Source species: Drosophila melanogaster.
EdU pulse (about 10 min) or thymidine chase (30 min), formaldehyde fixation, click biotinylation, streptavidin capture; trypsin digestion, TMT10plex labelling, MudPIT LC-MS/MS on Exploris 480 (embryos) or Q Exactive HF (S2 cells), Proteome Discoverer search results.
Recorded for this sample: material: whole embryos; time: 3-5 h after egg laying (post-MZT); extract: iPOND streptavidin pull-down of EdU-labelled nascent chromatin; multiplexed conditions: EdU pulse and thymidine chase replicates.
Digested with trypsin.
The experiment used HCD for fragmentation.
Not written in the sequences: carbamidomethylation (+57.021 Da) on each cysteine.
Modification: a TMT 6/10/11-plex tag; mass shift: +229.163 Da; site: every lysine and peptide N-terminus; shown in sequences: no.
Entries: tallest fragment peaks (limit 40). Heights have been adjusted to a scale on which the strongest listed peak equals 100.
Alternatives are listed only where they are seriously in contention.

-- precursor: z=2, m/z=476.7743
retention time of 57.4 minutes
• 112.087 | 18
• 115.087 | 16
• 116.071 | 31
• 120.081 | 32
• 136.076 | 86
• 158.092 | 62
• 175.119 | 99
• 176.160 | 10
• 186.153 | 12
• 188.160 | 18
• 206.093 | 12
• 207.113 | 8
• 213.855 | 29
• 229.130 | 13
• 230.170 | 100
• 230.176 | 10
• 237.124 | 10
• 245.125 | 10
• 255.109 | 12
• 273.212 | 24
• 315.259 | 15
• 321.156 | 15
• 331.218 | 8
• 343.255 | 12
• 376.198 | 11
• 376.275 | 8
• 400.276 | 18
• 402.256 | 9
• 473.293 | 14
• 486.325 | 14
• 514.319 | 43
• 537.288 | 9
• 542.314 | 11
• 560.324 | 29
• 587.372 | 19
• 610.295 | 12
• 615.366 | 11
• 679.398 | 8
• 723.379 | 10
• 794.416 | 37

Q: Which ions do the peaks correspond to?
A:
immonium R-NH3 112.087
immonium F 120.081
y1-NH3 158.092
y1 175.119
y2-NH3 229.130
cleaved tag 230.170
b1 331.218
y3-NH3 376.198
b2 402.256
b3 473.293
b4-H2O 542.314
b4 560.324

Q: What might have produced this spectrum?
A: TAASFAR, 95%

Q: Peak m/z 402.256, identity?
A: The peak at m/z 402.256 is the ion b2, which here means the first 2 residues (TA), charge 1+.

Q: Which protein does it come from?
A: Coatomer subunit alpha (alphaCOP, O77285), residues 1130 to 1136.